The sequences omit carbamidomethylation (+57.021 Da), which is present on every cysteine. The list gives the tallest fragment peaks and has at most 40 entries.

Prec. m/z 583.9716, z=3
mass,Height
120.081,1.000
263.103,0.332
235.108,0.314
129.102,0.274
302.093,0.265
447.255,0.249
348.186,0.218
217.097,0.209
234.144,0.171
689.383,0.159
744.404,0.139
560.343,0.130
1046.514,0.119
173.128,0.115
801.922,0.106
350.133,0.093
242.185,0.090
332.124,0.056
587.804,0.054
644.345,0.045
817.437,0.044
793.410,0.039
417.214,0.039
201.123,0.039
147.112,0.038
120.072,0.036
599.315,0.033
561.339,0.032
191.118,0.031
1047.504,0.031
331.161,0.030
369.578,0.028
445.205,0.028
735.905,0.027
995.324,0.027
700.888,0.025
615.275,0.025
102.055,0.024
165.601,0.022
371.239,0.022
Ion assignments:
- Imm-E, 102.055
- Imm-F, 120.081
- y1-H2O, 129.102
- y1, 147.112
- int(SI-CO), 173.128
- int(SI), 201.123
- y2, 234.144
- a2, 235.108
- int(LK), 242.185
- b2, 263.103
- y3-NH3, 331.161
- b3-H2O, 332.124
- y3, 348.186
- b3, 350.133
- b4-H2O, 445.205
- y4, 447.255
- y5, 560.343
- y11^2, 587.804
- y12^2, 644.345
- y6, 689.383
- y13^2, 700.888
- y14^2, 744.404
- y15^2, 801.922
- y8, 817.437
- y10, 1046.514
Top candidate: FDSILKDNGAEIVNSK
Estimated probability: 0.99
PTMs: none; Monoisotopic mass: 1748.8945 Da; Precursor error: -0.9 ppm; Matched intensity: 82%; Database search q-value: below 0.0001; From protein: Small ribosomal subunit protein bS6 (rpsF, A0A3Q8C882); Organism: Liquorilactobacillus hordei; Precursor neutral mass: 1748.893 Da; Order not fixed by the main ion series: D7-N8, G9-A10

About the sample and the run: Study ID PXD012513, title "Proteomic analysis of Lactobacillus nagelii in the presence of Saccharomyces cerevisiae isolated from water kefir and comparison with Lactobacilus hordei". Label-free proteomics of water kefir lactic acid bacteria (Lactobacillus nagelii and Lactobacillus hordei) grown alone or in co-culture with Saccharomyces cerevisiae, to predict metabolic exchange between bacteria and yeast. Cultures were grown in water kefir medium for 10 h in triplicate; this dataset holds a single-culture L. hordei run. Sample conditions: organism: Liquorilactobacillus hordei; strain: TMW 1.1822; material: whole culture cells; treatment: none (single culture); time: 10 hour; medium: water kefir medium. Cleaved with trypsin. Spectra were recorded on Q Exactive HF using HCD fragmentation.